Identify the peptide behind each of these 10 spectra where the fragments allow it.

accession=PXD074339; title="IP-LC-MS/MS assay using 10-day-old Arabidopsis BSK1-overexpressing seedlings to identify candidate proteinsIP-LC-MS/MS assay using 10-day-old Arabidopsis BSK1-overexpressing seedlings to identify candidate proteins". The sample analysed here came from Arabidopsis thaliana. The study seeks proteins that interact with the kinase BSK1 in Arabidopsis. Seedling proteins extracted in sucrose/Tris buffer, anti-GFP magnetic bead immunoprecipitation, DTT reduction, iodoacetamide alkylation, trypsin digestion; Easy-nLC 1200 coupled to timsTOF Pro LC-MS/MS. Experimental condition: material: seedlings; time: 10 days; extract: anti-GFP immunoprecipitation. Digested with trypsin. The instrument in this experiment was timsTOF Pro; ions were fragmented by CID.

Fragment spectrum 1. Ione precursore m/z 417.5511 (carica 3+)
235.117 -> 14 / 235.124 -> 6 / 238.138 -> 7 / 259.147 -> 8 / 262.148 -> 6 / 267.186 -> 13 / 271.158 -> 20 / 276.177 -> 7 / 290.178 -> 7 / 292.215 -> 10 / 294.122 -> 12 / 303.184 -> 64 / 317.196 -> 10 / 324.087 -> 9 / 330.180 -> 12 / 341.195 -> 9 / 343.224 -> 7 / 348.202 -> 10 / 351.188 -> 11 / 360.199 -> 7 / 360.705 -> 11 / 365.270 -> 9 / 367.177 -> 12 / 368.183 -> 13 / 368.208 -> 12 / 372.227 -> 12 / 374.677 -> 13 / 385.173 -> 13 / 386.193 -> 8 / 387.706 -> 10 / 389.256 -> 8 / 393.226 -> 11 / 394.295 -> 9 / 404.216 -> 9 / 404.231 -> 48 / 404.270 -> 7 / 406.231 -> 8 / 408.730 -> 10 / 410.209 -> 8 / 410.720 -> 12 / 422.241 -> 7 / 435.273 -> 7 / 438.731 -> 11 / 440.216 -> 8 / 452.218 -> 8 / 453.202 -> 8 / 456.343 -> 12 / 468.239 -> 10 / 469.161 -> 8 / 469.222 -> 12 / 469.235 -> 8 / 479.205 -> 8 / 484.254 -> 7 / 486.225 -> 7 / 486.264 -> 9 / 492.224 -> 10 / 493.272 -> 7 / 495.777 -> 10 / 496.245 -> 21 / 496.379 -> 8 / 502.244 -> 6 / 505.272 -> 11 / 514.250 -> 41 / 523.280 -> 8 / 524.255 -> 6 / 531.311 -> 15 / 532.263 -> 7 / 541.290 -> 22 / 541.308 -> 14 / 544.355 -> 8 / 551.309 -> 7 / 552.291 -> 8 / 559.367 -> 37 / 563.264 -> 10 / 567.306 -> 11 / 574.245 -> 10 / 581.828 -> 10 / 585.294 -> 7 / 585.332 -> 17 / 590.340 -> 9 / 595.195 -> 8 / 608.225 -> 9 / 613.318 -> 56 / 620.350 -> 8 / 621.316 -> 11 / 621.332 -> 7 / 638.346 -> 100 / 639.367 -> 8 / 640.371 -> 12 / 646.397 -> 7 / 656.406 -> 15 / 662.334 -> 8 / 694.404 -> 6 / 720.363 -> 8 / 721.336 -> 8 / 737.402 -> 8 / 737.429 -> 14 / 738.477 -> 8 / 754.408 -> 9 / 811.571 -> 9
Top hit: H(cam)ATFVPHTAGR
Conf.: 40%
Other contenders: (cam)-HATFVPHTAGR - 30%; another sequence or form - 30%
The site of the modification is ambiguous.
Precursor neutral mass: 1249.631 Da
Marked peaks, assuming the first:
| m/z | ion |
|---|---|
| 303.184 | y3 |
| 404.231 | y4 |
| 541.290 | y5 |
| 638.346 | y6 |
| 493.272 | y9++ |
| 367.177 | b3 |
| 514.250 | b4 |
| 613.318 | b5 |
| 523.280 | y5-H2O |
| 621.316 | y6-NH3 |

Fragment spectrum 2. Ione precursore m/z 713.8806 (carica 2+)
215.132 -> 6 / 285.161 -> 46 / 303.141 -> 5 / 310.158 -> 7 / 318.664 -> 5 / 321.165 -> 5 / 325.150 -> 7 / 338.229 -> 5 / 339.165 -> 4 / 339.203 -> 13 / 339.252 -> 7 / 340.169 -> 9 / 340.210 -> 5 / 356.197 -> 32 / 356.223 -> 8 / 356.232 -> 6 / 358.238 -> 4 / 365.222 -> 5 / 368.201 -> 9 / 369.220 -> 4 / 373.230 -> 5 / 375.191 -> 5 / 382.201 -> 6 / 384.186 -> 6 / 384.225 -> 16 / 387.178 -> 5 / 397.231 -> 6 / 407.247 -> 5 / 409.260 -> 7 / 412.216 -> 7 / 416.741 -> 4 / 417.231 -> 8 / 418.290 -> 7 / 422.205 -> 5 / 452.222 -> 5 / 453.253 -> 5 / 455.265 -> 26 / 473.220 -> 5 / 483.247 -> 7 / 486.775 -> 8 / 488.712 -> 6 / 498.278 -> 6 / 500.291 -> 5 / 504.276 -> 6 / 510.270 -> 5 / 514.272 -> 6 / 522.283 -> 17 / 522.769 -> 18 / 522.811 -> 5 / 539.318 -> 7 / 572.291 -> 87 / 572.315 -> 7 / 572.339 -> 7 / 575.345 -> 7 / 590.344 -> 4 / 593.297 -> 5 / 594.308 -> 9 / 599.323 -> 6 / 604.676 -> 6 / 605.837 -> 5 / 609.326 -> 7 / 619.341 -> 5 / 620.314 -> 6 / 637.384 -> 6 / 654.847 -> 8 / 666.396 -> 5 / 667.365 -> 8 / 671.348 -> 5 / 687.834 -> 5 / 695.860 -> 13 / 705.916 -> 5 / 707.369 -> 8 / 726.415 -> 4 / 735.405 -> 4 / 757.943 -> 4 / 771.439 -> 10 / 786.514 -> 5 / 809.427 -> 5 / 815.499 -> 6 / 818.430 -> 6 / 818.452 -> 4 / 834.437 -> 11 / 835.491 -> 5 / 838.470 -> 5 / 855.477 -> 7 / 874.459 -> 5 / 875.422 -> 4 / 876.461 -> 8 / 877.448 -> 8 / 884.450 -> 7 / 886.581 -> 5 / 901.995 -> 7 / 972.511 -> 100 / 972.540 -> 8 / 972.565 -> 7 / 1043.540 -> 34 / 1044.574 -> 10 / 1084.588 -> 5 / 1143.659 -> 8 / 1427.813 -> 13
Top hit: VNAVAPGFVPTHFA
Conf.: 80%
Other contenders: another sequence or form - 20%
Precursor neutral mass: 1425.747 Da
Marked peaks:
| m/z | ion |
|---|---|
| 572.291 | y5 |
| 671.348 | y6 |
| 818.430 | y7 |
| 972.511 | y9 |
| 1043.540 | y10 |
| 522.283 | y10++ |
| 285.161 | b3 |
| 384.225 | b4 |
| 455.265 | b5 |
| 609.326 | b7 |
| 855.477 | b9 |
| 838.470 | b9-NH3 |
| 356.232 | a4 |
| 356.197 | internal-NAVA |
| 498.278 | internal-PGFVP |
| 599.323 | internal-PGFVPT |

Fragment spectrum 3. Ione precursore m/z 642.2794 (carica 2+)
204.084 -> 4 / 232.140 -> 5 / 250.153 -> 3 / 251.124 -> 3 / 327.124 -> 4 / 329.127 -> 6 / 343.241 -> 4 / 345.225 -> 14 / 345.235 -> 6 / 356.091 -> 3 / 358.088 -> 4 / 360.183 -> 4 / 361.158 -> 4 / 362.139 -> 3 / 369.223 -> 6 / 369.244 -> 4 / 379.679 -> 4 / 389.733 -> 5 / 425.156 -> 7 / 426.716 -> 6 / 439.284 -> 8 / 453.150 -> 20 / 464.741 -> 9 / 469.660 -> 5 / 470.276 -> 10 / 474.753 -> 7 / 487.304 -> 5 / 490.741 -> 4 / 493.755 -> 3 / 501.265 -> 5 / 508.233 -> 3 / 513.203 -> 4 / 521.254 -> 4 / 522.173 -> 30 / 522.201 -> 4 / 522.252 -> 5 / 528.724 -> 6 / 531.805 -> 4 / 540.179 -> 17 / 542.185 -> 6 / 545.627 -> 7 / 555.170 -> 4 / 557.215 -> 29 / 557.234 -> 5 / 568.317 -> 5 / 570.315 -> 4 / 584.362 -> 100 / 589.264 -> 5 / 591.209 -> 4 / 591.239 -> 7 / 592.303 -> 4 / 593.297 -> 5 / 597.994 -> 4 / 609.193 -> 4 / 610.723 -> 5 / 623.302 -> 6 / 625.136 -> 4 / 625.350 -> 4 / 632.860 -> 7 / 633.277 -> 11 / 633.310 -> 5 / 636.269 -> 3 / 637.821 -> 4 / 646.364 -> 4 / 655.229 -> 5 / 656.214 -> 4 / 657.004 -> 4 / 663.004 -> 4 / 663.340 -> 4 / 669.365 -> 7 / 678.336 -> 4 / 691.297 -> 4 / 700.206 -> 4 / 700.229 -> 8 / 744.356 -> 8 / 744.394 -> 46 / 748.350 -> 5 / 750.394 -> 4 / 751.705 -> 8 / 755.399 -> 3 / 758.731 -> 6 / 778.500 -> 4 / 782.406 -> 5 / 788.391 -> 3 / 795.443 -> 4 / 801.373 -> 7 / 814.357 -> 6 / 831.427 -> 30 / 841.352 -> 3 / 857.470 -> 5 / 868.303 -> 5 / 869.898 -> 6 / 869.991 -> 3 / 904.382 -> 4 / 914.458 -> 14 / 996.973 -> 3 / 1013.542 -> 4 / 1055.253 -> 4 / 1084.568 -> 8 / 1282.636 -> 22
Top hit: C(pyrocam)PDPSC(cam)PAAIGR
Conf.: 70%
Other contenders: another sequence or form - 30%
Precursor neutral mass: 1282.544 Da
Marked peaks:
| m/z | ion |
|---|---|
| 232.140 | y2 |
| 345.225 | y3 |
| 487.304 | y5 |
| 584.362 | y6 |
| 744.394 | y7 |
| 831.427 | y8 |
| 464.741 | y9++ |
| 522.252 | y10++ |
| 356.091 | b3 |
| 453.150 | b4 |
| 540.179 | b5 |
| 700.206 | b6 |
| 868.303 | b8 |
| 470.276 | y5-NH3 |
| 522.173 | b5-H2O |
| 633.277 | parent-H2O++ |

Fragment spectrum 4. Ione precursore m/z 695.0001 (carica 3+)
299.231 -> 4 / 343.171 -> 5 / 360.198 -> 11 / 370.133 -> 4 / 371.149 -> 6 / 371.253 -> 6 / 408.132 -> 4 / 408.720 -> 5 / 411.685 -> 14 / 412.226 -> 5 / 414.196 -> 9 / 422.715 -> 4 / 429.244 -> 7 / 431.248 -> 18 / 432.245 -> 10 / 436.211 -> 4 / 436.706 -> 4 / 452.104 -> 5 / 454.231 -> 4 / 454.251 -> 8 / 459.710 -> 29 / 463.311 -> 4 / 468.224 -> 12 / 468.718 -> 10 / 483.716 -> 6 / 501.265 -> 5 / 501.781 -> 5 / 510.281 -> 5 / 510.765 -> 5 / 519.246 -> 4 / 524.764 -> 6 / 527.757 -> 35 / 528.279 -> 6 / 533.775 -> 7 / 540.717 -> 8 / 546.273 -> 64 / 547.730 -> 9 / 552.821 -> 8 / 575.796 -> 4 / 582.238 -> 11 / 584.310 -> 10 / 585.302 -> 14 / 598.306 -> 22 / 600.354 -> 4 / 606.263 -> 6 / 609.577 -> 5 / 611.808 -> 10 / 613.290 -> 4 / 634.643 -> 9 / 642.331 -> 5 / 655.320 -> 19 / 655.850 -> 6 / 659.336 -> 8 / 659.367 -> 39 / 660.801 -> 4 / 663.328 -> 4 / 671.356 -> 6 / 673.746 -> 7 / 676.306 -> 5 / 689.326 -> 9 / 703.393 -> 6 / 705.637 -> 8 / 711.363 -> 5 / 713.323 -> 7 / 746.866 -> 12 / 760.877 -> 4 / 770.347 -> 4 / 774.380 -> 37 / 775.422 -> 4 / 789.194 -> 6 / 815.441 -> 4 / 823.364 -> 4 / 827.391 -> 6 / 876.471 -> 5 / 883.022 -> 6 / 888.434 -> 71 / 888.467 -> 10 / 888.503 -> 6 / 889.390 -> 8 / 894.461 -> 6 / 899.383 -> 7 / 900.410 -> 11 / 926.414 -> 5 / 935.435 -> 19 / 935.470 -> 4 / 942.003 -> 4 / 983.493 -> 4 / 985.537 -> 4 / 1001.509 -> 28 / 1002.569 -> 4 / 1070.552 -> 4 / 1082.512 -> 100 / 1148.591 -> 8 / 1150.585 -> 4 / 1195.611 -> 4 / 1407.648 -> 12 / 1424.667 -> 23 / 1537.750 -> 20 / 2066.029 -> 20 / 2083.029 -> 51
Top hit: KGK(cam)MC(cam)C(cam)LFINDLDAGAGR
Conf.: 15%
Other contenders: K(cam)GKMC(cam)C(cam)LFINDLDAGAGR - 10%; KGKM(cam)C(cam)C(cam)LFINDLDAGAGR - 5%; another sequence or form - 70%
The site of the modification is ambiguous.
Precursor neutral mass: 2081.978 Da
Marked peaks, assuming the first:
| m/z | ion |
|---|---|
| 360.198 | y4 |
| 431.248 | y5 |
| 546.273 | y6 |
| 659.336 | y7 |
| 774.380 | y8 |
| 888.434 | y9 |
| 1001.509 | y10 |
| 501.265 | y10++ |
| 1148.591 | y11 |
| 711.363 | y13++ |
| 411.685 | b6++ |
| 935.435 | b7 |
| 468.224 | b7++ |
| 1082.512 | b8 |
| 1195.611 | b9 |
| 598.306 | b9++ |
| 655.320 | b10++ |
| 1424.667 | b11 |
| 1537.750 | b12 |
| 926.414 | b16++ |
| 343.171 | y4-NH3 |
| 642.331 | y7-NH3 |
| 436.211 | y9-NH3++ |
| 983.493 | y10-H2O |
| 459.710 | b7-NH3++ |
| 1407.648 | b11-NH3 |
| 760.877 | b12-NH3++ |
| 689.326 | parent-NH3+++ |

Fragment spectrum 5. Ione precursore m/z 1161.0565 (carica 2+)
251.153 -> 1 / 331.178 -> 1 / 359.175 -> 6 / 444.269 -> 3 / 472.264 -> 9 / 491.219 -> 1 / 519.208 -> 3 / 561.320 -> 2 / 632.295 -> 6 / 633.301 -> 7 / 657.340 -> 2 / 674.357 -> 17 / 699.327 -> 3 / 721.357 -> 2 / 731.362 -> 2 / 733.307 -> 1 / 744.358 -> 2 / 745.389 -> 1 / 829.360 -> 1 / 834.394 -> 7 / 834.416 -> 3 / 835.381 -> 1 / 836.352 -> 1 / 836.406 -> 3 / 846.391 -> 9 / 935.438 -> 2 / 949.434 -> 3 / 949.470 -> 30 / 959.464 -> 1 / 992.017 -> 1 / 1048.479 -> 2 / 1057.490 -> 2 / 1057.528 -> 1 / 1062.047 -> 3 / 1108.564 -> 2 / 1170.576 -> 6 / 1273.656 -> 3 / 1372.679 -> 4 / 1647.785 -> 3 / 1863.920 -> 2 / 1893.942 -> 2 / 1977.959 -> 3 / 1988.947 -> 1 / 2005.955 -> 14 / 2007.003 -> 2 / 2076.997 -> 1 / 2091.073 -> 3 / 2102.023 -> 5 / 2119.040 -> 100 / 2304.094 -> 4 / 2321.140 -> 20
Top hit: HLPNVC(cam)DIPQVDVC(cam)PFNIPS
Conf.: 90%
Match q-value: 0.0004; Precursor neutral mass: 2320.098 Da
Marked peaks:
| m/z | ion |
|---|---|
| 674.357 | y6 |
| 834.394 | y7 |
| 1048.479 | y9 |
| 1372.679 | y12 |
| 251.153 | b2 |
| 561.320 | b5 |
| 721.357 | b6 |
| 949.470 | b8 |
| 1273.656 | b11 |
| 1647.785 | b14 |
| 2005.955 | b17 |
| 2119.040 | b18 |
| 1108.564 | b19++ |
| 657.340 | y6-NH3 |
| 1988.947 | b17-NH3 |
| 2102.023 | b18-NH3 |
| 1977.959 | a17 |
| 2321.140 | parent |
| 359.175 | internal-PFN |
| 472.264 | internal-PFNI |
| 519.208 | internal-C(cam)PFN |
| 699.327 | internal-PNVC(cam)DI |

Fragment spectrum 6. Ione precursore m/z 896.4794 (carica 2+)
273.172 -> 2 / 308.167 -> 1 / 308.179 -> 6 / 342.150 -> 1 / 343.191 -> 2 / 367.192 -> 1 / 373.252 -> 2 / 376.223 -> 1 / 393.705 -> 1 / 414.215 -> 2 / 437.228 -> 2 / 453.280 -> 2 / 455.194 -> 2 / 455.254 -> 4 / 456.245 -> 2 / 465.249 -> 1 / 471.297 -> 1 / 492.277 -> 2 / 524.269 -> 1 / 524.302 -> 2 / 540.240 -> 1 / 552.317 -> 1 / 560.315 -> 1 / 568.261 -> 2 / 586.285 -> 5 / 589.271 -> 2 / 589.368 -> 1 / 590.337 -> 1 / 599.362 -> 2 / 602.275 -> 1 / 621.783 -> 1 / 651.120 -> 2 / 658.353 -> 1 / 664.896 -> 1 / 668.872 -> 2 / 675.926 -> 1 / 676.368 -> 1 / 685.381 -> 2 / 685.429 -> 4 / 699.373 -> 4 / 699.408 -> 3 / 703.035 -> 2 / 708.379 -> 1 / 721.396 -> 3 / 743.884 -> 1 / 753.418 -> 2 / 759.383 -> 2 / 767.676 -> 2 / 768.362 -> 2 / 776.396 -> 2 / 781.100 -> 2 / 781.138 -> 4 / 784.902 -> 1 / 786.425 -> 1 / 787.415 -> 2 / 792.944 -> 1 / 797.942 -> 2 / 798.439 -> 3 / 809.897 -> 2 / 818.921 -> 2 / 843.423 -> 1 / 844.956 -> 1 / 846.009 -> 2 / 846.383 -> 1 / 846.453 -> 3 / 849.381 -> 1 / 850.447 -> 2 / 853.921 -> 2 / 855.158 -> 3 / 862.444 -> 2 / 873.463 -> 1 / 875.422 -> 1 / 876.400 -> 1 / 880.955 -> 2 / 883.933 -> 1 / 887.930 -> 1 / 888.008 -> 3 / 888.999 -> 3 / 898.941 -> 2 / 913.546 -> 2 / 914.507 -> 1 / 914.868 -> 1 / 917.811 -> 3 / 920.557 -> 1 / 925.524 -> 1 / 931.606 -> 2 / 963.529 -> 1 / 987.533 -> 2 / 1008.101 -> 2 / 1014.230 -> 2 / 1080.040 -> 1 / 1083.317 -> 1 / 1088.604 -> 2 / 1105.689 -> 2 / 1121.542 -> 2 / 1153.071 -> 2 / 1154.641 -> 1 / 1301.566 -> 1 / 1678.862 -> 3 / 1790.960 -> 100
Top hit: (cam)-IHFMLSSYAPVISAAK
Conf.: 20%
Other contenders: IH(cam)FMLSSYAPVISAAK - 15%; another sequence or form - 65%
The site of the modification is ambiguous.
Precursor neutral mass: 1790.944 Da
Marked peaks, assuming the first:
| m/z | ion |
|---|---|
| 376.223 | y4 |
| 685.429 | y7 |
| 308.167 | b2 |
| 586.285 | b4 |
| 699.373 | b5 |
| 471.297 | y5-H2O |
| 437.228 | b3-H2O |

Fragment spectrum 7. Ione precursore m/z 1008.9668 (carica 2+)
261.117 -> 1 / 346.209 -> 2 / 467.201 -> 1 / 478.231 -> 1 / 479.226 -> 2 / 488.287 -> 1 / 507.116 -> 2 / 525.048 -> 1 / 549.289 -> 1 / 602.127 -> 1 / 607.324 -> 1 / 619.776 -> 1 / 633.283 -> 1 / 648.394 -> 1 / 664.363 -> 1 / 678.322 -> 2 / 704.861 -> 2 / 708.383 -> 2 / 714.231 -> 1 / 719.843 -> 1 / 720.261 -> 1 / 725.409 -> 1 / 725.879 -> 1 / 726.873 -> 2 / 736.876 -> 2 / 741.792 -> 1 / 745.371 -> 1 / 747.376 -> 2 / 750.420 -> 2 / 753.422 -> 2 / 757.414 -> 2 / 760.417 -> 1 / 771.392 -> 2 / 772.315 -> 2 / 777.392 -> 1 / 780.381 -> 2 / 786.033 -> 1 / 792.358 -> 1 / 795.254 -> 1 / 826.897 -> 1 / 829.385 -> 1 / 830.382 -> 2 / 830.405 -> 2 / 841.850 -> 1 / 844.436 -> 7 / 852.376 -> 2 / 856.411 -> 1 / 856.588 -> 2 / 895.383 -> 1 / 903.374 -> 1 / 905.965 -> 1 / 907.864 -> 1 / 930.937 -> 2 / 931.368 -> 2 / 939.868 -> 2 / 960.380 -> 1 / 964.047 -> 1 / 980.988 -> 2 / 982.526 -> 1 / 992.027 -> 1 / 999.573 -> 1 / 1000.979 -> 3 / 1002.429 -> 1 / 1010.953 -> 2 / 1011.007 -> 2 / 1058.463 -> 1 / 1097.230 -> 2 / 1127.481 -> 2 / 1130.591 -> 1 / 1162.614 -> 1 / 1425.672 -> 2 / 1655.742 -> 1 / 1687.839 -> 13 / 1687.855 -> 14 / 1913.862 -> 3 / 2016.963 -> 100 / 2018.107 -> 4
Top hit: ASGDYAIVIAHN(deam)PDNDTSR
Conf.: 15%
Other contenders: ASGDYAIVIAHNPDN(deam)DTSR - 15%; another sequence or form - 70%
The site of the modification is ambiguous.
Precursor neutral mass: 2015.919 Da
Marked peaks, assuming the first:
| m/z | ion |
|---|---|
| 478.231 | y4 |
| 1127.481 | y10 |
| 726.873 | y13++ |
| 678.322 | b7 |
| 777.392 | b8 |
| 1425.672 | b14 |
| 2016.963 | parent |

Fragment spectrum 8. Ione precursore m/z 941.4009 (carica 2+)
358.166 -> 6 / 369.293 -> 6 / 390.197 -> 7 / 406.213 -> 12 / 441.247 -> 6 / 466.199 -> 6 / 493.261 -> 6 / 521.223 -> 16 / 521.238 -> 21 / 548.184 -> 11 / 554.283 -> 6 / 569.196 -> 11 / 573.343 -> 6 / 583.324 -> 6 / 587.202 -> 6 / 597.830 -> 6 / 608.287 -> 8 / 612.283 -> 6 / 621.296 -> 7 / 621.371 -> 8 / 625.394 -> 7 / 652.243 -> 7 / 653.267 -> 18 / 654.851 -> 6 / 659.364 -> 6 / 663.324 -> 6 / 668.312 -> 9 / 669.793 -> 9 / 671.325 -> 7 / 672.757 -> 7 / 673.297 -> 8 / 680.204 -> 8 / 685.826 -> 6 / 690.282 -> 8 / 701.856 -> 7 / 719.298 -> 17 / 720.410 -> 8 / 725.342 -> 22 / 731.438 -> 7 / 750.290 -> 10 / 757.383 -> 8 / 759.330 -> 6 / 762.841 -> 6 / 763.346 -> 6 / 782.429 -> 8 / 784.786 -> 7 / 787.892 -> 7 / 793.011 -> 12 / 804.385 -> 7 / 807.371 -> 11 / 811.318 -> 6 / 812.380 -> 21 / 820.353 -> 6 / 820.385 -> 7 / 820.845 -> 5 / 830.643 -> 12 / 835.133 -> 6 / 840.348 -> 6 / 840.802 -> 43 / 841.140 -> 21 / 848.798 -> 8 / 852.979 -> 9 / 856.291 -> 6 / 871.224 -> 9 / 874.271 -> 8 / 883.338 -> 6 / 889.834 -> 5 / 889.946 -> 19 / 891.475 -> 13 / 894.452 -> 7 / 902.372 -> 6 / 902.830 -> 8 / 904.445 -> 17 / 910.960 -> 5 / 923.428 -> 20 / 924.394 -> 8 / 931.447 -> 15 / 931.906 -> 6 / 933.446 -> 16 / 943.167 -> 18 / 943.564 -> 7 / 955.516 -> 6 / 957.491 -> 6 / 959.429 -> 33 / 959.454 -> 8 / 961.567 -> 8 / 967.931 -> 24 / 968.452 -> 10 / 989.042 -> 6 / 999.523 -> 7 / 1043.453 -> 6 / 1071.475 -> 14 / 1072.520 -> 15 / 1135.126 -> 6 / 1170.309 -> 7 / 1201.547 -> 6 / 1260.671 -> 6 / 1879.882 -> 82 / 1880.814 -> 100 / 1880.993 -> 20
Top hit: LEDYC(cam)EIFSGFN(deam)GSSR
Conf.: 90%
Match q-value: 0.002; Precursor neutral mass: 1880.787 Da
Marked peaks:
| m/z | ion |
|---|---|
| 406.213 | y4 |
| 521.238 | y5 |
| 668.312 | y6 |
| 725.342 | y7 |
| 812.380 | y8 |
| 959.429 | y9 |
| 1072.520 | y10 |
| 1201.547 | y11 |
| 762.841 | y13++ |
| 820.353 | y14++ |
| 358.166 | b3 |
| 521.223 | b4 |
| 811.318 | y14-H2O++ |
| 763.346 | y13++ isotope |

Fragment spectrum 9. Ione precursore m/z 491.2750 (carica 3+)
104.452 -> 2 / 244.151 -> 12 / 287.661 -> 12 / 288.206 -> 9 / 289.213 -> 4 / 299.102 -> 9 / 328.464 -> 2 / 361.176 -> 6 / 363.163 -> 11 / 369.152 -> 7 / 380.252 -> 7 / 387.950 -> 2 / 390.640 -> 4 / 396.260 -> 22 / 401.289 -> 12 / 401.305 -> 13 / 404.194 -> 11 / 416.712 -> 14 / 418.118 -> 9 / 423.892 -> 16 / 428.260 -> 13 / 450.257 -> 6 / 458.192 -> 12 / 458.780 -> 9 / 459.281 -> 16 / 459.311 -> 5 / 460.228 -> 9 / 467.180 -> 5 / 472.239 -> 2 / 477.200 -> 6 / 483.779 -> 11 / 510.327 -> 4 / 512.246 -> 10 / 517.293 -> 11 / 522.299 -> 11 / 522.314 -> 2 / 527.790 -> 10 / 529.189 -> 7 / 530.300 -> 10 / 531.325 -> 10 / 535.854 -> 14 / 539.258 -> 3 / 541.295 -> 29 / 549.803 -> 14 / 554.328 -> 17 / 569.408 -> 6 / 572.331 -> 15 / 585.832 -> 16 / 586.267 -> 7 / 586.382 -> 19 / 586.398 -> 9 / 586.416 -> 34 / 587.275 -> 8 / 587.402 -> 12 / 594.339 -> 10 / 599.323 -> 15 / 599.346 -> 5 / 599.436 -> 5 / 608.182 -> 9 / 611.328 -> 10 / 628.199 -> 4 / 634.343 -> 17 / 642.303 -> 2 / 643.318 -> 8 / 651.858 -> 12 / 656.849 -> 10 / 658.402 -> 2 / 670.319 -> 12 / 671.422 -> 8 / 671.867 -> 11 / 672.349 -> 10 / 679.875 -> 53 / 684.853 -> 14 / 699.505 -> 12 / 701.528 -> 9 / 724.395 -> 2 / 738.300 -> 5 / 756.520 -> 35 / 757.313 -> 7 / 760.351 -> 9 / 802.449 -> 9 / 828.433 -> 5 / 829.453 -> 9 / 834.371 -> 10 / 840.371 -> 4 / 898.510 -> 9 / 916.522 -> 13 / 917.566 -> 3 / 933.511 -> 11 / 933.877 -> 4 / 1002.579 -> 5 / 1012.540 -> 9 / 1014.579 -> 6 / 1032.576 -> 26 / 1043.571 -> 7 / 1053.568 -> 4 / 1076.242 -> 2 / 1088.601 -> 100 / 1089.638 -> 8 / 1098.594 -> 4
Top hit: IGNVGDC(cam)GLK(cam)LLR
Conf.: 90%
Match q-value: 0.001; Precursor neutral mass: 1470.803 Da
Marked peaks:
| m/z | ion |
|---|---|
| 288.206 | y2 |
| 401.289 | y3 |
| 586.398 | y4 |
| 699.505 | y5 |
| 756.520 | y6 |
| 458.780 | y7++ |
| 1088.601 | y9 |
| 594.339 | y10++ |
| 679.875 | y12++ |
| 450.257 | y7-NH3++ |
| 585.832 | y10-NH3++ |
| 539.258 | b6-NH3 |

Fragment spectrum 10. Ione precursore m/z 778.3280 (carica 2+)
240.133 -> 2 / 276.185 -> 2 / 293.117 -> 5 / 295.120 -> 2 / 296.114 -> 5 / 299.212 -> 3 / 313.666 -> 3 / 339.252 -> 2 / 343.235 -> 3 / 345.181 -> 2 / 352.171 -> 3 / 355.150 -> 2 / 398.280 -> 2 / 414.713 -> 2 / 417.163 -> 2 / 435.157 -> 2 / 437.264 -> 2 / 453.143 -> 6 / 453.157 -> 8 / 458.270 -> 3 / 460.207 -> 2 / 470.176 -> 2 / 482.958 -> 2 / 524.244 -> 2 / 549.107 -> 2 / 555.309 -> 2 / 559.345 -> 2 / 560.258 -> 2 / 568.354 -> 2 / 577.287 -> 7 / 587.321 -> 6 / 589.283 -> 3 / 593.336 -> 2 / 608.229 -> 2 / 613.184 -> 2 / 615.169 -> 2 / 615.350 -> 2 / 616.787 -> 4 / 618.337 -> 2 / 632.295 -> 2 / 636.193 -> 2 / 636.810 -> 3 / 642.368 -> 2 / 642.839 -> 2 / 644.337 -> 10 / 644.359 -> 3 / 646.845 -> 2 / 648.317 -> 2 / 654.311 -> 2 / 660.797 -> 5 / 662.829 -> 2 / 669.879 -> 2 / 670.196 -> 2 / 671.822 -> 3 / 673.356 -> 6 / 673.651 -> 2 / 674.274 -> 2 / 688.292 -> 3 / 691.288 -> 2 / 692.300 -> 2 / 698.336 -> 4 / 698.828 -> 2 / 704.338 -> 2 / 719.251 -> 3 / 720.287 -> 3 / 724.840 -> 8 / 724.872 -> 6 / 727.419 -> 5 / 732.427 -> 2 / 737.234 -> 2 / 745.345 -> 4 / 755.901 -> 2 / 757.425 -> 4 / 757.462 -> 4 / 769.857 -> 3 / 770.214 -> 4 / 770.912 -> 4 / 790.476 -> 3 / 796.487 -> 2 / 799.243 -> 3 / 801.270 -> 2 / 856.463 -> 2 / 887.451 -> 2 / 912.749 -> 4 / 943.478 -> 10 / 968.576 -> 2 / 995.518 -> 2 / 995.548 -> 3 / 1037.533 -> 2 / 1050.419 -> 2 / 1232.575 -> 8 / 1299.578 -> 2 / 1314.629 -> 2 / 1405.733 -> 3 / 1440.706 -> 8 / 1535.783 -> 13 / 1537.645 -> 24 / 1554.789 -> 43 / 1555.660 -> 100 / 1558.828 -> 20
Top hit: C(cam)YEC(cam)GELGH(cam)FAR
Conf.: 35%
Other contenders: another sequence or form - 65%
Precursor neutral mass: 1554.641 Da
Marked peaks:
| m/z | ion |
|---|---|
| 587.321 | y4 |
| 644.337 | y5 |
| 757.425 | y6 |
| 943.478 | y8 |
| 1232.575 | y10 |
| 616.787 | y10++ |
| 453.143 | b3 |
| 613.184 | b4 |
| 670.196 | b5 |
| 799.243 | b6 |
| 691.288 | b11++ |
| 296.114 | a2 |
| 1555.660 | parent |